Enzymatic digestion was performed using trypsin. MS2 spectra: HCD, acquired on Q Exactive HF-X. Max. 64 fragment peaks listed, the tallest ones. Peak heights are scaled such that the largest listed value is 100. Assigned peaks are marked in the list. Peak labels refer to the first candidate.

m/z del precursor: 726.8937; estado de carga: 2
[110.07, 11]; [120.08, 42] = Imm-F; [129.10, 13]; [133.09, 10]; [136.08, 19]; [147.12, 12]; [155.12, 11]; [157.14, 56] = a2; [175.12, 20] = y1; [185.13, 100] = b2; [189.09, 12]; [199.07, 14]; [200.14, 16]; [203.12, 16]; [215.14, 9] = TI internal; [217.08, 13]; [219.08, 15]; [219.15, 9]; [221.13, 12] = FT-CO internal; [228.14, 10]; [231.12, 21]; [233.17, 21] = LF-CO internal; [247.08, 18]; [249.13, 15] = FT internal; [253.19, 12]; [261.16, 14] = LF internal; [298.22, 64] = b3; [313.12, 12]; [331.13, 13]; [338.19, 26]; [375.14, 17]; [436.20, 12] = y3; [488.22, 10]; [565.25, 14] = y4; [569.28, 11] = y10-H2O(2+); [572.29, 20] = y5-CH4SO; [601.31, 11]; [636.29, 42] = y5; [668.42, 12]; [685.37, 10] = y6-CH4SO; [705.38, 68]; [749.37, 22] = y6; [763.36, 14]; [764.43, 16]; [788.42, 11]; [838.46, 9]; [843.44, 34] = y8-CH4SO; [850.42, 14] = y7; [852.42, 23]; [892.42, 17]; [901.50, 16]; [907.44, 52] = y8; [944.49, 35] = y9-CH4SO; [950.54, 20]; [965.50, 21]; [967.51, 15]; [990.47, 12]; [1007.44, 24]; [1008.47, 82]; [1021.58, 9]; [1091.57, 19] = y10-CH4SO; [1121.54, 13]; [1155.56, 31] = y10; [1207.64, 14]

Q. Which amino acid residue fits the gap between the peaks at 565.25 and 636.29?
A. Observed difference: 71.04. Matching residue: alanine (A). Residue mass: 71.04.

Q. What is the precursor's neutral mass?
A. Computed: 1451.773 Da. Method: (m/z − 1.00728) × 2.

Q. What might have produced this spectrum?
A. ALLFTGTIAENM[+15.9949]R, strong, 90%